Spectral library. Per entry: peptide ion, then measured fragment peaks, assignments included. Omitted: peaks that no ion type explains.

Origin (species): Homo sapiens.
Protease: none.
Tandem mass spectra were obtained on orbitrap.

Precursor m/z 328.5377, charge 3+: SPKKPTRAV
896.566 [100] (y8)
878.561 [28] (y8-H2O)
866.519 [10] (b8)
799.515 [20] (y7)
671.417 [18] (y6)
653.410 [2] (y6-H2O)
543.325 [65] (y5)
525.317 [4] (y5-H2O)
446.271 [13] (y4)
441.282 [1] (b4)
433.760 [1] (b8++)
428.264 [2] (y4-H2O)
391.751 [1] (y7-NH3++)
354.249 [4] (internal-PKK)
345.226 [4] (y3)
336.213 [5] (y6++)
272.166 [11] (y5++)
257.198 [7] (internal-KK)
226.155 [16] (internal-PK)
185.093 [6] (b2)
157.097 [13] (b3++)
118.086 [1] (y1)
112.087 [2] (imm(R-NH3))
84.081 [21] (imm(K-NH3))
74.061 [4] (imm(T))
72.081 [40] (imm(V))
70.063 [36] (imm(P))
Probability correct: 99%